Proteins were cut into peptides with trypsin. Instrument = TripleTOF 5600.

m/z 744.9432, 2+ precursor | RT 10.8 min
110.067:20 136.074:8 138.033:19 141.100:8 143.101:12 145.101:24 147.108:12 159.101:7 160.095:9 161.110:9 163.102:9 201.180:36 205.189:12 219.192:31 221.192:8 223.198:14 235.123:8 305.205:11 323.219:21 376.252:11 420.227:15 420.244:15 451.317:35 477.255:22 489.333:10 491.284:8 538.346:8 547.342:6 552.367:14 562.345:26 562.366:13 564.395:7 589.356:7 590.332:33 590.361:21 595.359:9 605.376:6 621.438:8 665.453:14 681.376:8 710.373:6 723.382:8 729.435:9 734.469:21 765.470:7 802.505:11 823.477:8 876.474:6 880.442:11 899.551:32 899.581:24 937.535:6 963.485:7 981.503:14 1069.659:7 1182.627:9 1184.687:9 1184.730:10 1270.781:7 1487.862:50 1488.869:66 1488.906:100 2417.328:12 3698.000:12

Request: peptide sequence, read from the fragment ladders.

In neutral form, the 2+ precursor at m/z 744.9432 has a mass of 1487.872 Da.

The y series is read from the C-terminus and starts from water plus a proton (19.018):
y1 451.317: +432.299 = K(+304.21)
y2 552.367: +101.050 = T
y3 665.453: +113.086 = L/I
y4 802.505: +137.052 = H
y5 899.551: +97.046 = P
y7 1069.659: +170.108 = maybe A + V, or G + L/I; order not shown
Whole peptide (MH+) minus the last y ion: 419.22 = D with the terminal +304.21

b series (read from the N-terminus; start 1.007, a proton):
b1 420.244: +419.237 = D with the terminal +304.21
b2 477.255: +57.011 = G
b(n) 937.535: +460.280 = a stretch of undetermined residues
From the final b ion to the whole peptide (MH+ minus water): 533.33 = maybe K(+304.21) + T; order not shown

b 477.255 plus y 899.551 differs from the neutral mass plus two protons by 113.08 = L/I

The peptide matched here is [+304.2054]-DGIPHLTK[+304.2054]; its mass is calculated as 1487.892 Da. The steps do not tell L from I, so the letters chosen there are not shown by the ladders.

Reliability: 99%
Peak identities: y1+ at 451.317; y5+ at 899.551; a3+ at 562.345; b2+ at 477.255; b1+ at 420.244; y2+ at 552.367; y3+ at 665.453; y4+ at 802.505; y7+ at 1069.659; b6+ at 937.535